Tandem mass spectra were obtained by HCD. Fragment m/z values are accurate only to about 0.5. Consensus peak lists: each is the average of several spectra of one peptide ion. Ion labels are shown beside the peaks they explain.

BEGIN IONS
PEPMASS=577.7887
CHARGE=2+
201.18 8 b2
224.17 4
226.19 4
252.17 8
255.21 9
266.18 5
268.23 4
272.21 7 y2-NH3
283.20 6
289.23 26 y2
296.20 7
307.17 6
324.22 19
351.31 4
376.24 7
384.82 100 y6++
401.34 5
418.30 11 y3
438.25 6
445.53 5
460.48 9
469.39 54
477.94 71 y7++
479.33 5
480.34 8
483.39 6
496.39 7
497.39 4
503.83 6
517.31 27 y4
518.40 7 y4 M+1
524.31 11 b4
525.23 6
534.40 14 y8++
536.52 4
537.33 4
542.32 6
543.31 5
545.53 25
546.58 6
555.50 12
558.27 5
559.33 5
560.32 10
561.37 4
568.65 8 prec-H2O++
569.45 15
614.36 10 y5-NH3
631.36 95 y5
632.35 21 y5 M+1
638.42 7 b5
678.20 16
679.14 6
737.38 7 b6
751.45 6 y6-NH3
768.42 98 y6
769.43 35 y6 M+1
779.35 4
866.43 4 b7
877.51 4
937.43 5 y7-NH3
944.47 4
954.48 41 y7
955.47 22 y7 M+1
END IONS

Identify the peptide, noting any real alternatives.
* SLWHNVENR (0.99)